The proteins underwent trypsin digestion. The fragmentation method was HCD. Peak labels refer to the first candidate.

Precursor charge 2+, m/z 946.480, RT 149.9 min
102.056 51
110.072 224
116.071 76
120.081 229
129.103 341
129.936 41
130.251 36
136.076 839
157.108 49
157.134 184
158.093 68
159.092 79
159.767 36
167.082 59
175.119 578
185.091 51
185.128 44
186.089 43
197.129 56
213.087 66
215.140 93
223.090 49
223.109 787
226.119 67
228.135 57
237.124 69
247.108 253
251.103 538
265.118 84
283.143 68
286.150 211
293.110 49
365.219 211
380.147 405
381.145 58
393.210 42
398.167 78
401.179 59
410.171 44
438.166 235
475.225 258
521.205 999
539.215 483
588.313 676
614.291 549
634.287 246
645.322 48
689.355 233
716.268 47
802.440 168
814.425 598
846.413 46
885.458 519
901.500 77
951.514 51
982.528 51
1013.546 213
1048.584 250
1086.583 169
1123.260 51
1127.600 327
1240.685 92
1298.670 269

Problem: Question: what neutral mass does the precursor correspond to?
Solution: Mass (neutral) 1890.945 Da, computed as (m/z − 1.00728) × 2.

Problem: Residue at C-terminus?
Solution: The residue is arginine (R).

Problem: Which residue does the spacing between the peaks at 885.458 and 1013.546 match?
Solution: Taking the difference yields 128.088, in agreement with lysine (K), residue mass 128.095.

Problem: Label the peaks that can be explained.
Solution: {"b4-18": 521.205, "immonium Y": 136.076, "b10(2+)": 588.313, "y6": 814.425, "y1": 175.119, "y7": 885.458, "b4": 539.215, "y9": 1127.600, "a2": 247.108, "b5-18": 634.287, "b3": 438.166, "immonium H": 110.072, "y8": 1013.546, "internal-TL": 215.140, "y10": 1240.685, "internal-YT": 265.118, "internal-YT-28": 237.124, "y1-17": 158.093, "internal-LN": 228.135, "internal-TL-18": 197.129, "immonium E": 102.056, "y1-18": 157.108, "a3": 410.171}

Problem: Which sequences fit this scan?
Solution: (-17.03)-QYYTLLNKAPEYLHR [0.90]

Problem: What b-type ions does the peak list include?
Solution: b3, b4 and b10.

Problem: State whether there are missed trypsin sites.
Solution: Yes, 1: after K8.

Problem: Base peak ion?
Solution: m/z 521.205, ion b4-18, the first 4 residues (QYYT), charge 1+ after loss of water.